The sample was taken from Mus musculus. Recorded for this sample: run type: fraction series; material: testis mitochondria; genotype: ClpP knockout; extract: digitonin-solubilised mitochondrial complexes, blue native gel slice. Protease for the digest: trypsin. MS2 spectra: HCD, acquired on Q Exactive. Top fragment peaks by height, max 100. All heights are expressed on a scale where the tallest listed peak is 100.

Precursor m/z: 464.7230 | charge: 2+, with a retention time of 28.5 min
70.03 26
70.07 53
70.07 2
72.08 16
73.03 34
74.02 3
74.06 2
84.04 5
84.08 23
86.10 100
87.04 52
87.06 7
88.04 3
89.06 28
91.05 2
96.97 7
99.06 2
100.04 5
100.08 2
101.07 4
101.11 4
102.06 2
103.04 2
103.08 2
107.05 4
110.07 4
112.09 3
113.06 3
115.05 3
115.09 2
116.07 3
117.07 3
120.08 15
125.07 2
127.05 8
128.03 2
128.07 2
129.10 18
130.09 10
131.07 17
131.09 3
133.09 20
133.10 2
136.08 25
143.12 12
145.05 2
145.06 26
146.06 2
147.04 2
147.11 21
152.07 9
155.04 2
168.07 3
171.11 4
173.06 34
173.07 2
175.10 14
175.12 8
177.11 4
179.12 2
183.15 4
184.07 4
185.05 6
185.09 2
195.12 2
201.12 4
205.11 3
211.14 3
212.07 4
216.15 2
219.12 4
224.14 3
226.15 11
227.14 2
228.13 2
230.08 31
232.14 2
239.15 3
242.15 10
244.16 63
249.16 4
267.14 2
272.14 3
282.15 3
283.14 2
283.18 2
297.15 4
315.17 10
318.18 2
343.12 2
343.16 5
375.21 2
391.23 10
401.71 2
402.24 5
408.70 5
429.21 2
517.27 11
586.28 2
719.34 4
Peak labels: 147.11: y(1), 586.28: y(4), 230.08: b(2), 343.16: b(3), 129.10: y(1)-18, 130.09: y(1)-17, 212.07: b(2)-18, 87.06: a(1), 315.17: a(3), 84.04: imm. E-18, 84.08: imm. K-17, 86.10: imm. L/I, 88.04: imm. D, 101.11: imm. K, 102.06: imm. E, 120.08: imm. F, 136.08: imm. Y
Hits:
1. NDLFEYK [low, 60%]